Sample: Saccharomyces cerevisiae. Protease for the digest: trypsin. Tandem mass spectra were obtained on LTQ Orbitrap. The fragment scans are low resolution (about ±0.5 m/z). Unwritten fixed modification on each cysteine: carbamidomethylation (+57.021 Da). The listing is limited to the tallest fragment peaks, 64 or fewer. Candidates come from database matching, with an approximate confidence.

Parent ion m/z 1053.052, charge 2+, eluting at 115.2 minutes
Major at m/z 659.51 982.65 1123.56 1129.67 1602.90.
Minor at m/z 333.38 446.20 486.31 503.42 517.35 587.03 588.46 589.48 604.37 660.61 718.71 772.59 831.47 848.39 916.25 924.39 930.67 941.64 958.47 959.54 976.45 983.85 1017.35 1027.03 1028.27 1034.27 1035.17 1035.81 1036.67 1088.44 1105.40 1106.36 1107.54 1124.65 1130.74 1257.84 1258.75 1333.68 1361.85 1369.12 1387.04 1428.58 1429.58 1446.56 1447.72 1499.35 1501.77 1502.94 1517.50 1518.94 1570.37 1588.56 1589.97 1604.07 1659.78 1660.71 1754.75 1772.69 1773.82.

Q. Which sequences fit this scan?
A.
1. GFANITDEQFPLLAAAITGR (secure, 99%)

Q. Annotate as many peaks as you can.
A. 333.38 y(3); 446.20 y(4); 486.31 b(5)-NH3; 503.42 b(5); 517.35 y(5); 588.46 y(6); 589.48 y(6) 13C; 604.37 b(6); 659.51 y(7); 660.61 y(7) 13C; 772.59 y(8); 831.47 b(8)-NH3; 848.39 b(8); 958.47 b(9)-H2O; 976.45 b(9); 982.65 y(10); 983.85 y(10) 13C; 1105.40 b(10)-H2O; 1106.36 b(10)-NH3; 1107.54 b(10)-NH3 13C; 1123.56 b(10); 1124.65 b(10) 13C; 1129.67 y(11); 1130.74 y(11) 13C; 1257.84 y(12); 1258.75 y(12) 13C; 1333.68 b(12); 1387.04 y(13); 1446.56 b(13); 1447.72 b(13) 13C; 1501.77 y(14); 1502.94 y(14) 13C; 1602.90 y(15); 1604.07 y(15) 13C; 1659.78 b(16); 1660.71 b(16) 13C

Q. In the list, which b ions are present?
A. b5, b6, b8, b9, b10, b12, b13 and b16.

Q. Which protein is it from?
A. ABC1 family protein MCP2 (MCP2, Q06567), residues 409 to 428.

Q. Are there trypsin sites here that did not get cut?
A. There are none.

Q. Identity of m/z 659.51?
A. m/z 659.51 is y(7): the last 7 residues (AAAITGR), charge 1+.